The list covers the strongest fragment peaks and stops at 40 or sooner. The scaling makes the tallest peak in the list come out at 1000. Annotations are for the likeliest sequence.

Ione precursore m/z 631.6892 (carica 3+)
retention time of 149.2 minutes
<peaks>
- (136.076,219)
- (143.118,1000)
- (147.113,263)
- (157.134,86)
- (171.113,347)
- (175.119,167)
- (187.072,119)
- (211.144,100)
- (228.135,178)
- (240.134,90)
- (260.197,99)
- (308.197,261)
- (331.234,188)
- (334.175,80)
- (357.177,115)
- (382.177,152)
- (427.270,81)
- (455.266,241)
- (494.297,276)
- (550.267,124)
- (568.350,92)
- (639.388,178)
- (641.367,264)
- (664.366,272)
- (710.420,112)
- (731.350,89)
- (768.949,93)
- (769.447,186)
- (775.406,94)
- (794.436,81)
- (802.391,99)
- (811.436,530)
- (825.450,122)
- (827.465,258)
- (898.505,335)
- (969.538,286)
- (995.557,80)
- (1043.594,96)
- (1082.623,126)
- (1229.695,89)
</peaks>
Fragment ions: 147.113 y1 +K, 260.197 y2 +I, 331.234 y3 +A, 494.297 y4 +Y, 641.367 y5 +F, 827.465 y7 +SV, 898.505 y8 +A, 969.538 y9 +A, 1082.623 y10 +L, 1229.695 y11 +F, 768.949 y14 2+ +PPL, 171.113 b2 +AV, 228.135 b3 +G, 357.177 b4 +E, 664.366 b7 +PPL, 811.436 b8 +F, 995.557 b10 +LA, 143.118 a2, 187.072 int(GE), 211.144 int(PL), 308.197 int(PPL), 334.175 int(SVF), 382.177 int(FYA), 455.266 int(PPLF), 568.350 int(PPLFL), 639.388 int(PPLFLA), 136.076 imm. Y
Plausible peptides:
  AVGEPPLFLAASVFYAIK	99%
Formula: C93H141N19O23
Explained intensity: 81%
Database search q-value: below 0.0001
Order not shown by the fragments: A1-V2, P5-L7, S12-V13

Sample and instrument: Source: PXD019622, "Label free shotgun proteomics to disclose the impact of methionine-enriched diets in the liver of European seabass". Sample: Dicentrarchus labrax. Proteins were digested with trypsin. Spectra were acquired on Q Exactive.